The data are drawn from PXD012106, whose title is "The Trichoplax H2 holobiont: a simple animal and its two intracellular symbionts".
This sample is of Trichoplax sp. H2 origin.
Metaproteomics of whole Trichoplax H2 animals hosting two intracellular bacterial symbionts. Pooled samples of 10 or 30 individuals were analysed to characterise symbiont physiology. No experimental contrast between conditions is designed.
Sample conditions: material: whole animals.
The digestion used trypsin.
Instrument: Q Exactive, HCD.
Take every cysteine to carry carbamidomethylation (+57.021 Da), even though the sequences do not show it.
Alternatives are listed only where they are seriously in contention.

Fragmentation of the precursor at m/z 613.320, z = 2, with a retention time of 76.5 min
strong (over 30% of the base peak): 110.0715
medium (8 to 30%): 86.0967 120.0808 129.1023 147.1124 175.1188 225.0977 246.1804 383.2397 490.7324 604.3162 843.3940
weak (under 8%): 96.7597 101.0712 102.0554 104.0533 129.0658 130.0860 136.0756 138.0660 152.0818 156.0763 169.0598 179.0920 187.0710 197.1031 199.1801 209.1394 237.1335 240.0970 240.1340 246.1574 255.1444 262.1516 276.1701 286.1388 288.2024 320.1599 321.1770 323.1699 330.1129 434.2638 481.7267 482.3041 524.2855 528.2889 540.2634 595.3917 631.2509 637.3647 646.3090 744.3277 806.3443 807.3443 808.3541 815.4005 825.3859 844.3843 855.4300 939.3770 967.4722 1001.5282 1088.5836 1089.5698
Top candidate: HSGSFDIVHVK
Confidence: 99%
Explained intensity: 70% | Bonds covered: 7 of 10 | From protein: 40S ribosomal protein S4 (TRIADDRAFT_37748, B3RYD1) | Location: 201-211 | Neutral mass: 1224.625 Da | Order taken from the database: G3-D6
Annotated peaks: immonium L/I (86.0967); immonium H (110.0715); immonium F (120.0808); y1-H2O (129.1023); y1-NH3 (130.0860); y1 (147.1124); a2 (197.1031); internal-VH-CO (209.1394); b2 (225.0977); internal-VH (237.1335); y2 (246.1804); y3 (383.2397); b9-H2O^2 (481.7267); y4 (482.3041); b9^2 (490.7324); b10^2 (540.2634); y5 (595.3917); parent-H2O^2 (604.3162); b6 (631.2509); b7 (744.3277); a8 (815.4005); b8-H2O (825.3859); b8 (843.3940); y9 (1001.5282); y10 (1088.5836)